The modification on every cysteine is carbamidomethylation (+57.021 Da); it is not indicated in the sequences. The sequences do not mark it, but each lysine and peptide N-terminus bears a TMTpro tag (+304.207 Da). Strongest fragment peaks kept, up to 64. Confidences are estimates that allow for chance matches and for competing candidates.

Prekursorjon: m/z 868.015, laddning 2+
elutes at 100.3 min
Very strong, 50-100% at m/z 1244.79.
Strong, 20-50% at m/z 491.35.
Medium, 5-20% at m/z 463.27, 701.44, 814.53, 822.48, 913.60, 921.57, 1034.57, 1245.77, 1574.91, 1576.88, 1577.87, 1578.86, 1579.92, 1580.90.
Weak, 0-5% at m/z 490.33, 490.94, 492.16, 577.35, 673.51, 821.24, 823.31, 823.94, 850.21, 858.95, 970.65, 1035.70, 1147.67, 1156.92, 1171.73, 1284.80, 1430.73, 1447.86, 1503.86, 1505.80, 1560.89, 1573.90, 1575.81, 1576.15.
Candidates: {"WPILVGGSGLYIR": "very high, 99%"}
Modifications: only the fixed ones
Theoretical neutral mass: 1734.0153 Da
Bond coverage: 9 of 12
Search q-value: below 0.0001
Protein: tRNA dimethylallyltransferase (miaA, A0A291QHE3)
Annotation:
- 822.48: y8
- 921.57: y9
- 1034.57: y10
- 1244.79: y12
- 491.35: b1
- 701.44: b3
- 814.53: b4
- 913.60: b5
- 970.65: b6
- 1171.73: b9
- 1284.80: b10
- 1447.86: b11
- 1560.89: b12
- 1430.73: b11-NH3
- 463.27: a1
- 492.16: b1 isotope
- 823.31: y8 isotope
- 1035.70: y10 isotope
- 1245.77: y12 isotope

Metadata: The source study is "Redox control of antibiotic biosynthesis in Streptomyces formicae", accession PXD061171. The sample originates from Streptomyces formicae. Experimental condition: material: whole-cell biomass; medium: SFM agar; time: 5 days growth. The enzyme used for digestion was trypsin. The instrument was Orbitrap Eclipse, and the fragmentation method was CID. Fragment masses are of low resolution, good to about 0.5 m/z.